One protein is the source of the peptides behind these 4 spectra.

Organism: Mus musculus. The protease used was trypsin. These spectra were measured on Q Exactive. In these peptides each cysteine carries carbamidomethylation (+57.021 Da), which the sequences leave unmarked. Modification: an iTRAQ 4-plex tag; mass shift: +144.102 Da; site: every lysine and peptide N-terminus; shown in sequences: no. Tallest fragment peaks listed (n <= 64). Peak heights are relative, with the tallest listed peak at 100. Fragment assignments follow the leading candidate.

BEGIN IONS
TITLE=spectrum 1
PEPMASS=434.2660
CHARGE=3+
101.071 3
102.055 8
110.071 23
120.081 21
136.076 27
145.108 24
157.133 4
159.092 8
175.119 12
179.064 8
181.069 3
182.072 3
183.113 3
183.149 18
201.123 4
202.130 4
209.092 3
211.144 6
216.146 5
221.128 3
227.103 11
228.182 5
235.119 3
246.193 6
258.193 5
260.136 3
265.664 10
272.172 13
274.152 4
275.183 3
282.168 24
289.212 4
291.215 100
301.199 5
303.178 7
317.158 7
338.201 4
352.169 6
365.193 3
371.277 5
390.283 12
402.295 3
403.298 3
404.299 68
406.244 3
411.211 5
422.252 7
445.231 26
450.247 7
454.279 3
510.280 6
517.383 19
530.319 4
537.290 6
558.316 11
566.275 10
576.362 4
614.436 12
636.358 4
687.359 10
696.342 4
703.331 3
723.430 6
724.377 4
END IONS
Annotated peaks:
m/z 102.055: imm E
m/z 110.071: imm H
m/z 136.076: imm Y
m/z 145.108: tag ion
m/z 183.149: int. PL-CO
m/z 209.092: int. EP-H2O
m/z 211.144: int. PL
m/z 227.103: int. EP
m/z 282.168: b1
m/z 291.215: y1
m/z 404.299: y2
m/z 445.231: b2
m/z 517.383: y3
m/z 530.319: a3
m/z 558.316: b3
m/z 614.436: y4
m/z 687.359: b4
ID: HYLEPLLK
Estimated confidence: near certain, 99%

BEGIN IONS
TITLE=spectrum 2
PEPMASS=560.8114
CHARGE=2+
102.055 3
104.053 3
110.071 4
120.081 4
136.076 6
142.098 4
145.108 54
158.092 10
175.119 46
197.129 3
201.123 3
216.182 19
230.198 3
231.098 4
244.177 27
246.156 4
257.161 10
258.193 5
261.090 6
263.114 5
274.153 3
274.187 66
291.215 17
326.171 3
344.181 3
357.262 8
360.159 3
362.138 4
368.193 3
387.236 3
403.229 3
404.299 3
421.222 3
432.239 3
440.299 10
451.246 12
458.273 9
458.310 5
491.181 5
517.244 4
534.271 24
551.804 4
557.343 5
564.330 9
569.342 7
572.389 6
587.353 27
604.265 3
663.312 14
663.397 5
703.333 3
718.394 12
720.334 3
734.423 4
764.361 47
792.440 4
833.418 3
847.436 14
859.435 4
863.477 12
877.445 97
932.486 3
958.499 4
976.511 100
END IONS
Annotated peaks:
m/z 102.055: imm E
m/z 104.053: imm M
m/z 145.108: tag ion
m/z 158.092: y1-NH3
m/z 175.119: y1
m/z 216.182: a1
m/z 231.098: int. TE
m/z 244.177: b1
m/z 257.161: y2-NH3
m/z 261.090: int. EM
m/z 274.187: y2
m/z 326.171: int. LTE-H2O
m/z 344.181: int. LTE
m/z 357.262: b2
m/z 360.159: int. MEV
m/z 362.138: int. TEM
m/z 403.229: y3
m/z 440.299: b3-H2O
m/z 458.310: b3
m/z 491.181: int. TEME
m/z 517.244: y4-NH3
m/z 534.271: y4
m/z 551.804: prec-H2O(2+)
m/z 569.342: b4-H2O
m/z 587.353: b4
m/z 663.312: y5
m/z 718.394: b5
m/z 764.361: y6
m/z 847.436: b6
m/z 859.435: y7-H2O
m/z 877.445: y7
ID: VLTEMEVR
Estimated confidence: near certain, 99%

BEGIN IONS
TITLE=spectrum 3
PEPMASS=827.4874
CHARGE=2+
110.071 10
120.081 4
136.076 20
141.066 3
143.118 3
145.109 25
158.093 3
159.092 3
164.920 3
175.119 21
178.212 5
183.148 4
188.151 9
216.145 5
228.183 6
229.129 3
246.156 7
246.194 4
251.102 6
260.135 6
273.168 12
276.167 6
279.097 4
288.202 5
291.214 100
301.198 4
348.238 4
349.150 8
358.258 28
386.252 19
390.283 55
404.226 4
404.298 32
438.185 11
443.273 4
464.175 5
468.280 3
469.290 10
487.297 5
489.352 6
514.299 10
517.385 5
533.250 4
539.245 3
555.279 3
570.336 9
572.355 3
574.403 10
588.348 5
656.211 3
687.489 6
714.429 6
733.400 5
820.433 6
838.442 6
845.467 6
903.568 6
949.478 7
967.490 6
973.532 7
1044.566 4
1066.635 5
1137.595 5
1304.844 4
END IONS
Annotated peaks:
m/z 136.076: imm Y
m/z 145.109: tag ion
m/z 188.151: a1
m/z 216.145: b1
m/z 251.102: int. YS
m/z 273.168: b2
m/z 291.214: y1
m/z 358.258: a3
m/z 386.252: b3
m/z 404.298: y2
m/z 443.273: y7-H2O(2+)
m/z 469.290: b4-H2O
m/z 487.297: b4
m/z 517.385: y3
m/z 570.336: b5-H2O
m/z 574.403: y4
m/z 588.348: b5
m/z 687.489: y5
m/z 733.400: b6-H2O
m/z 820.433: b7-H2O
m/z 838.442: b7
m/z 903.568: y7
m/z 949.478: b8-H2O
m/z 967.490: b8
m/z 1066.635: y8
m/z 1137.595: b10
ID: AGLTTYSELGILK
Estimated confidence: near certain, 99%

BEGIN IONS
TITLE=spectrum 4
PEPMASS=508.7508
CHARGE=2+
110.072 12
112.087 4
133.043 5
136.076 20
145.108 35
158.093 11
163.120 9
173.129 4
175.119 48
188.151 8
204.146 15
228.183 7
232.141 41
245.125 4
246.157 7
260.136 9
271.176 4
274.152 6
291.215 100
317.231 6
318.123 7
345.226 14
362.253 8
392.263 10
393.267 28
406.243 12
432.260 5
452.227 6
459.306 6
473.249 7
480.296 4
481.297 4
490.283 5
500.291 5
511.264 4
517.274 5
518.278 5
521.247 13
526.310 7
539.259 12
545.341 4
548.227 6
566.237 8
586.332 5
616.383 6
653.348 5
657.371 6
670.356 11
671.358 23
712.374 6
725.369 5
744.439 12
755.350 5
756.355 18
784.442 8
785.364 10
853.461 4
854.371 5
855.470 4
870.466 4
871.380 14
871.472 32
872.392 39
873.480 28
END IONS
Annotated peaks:
m/z 112.087: imm R-NH3
m/z 133.043: imm C(cam)
m/z 136.076: imm Y
m/z 145.108: tag ion
m/z 158.093: y1-NH3
m/z 175.119: y1
m/z 204.146: a1
m/z 232.141: b1
m/z 271.176: y2-NH3
m/z 548.227: b4-H2O
m/z 566.237: b4
m/z 785.364: y6
ID: SSCSYLR
Estimated confidence: very likely, 95%

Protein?
Cation channel sperm-associated auxiliary subunit beta (Catsperb, A2RTF1).

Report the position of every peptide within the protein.
VLTEMEVR (166-173), AGLTTYSELGILK (477-489), SSCSYLR (829-835), HYLEPLLK (1000-1007).

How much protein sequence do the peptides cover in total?
36 of 1109 residues covered (3%).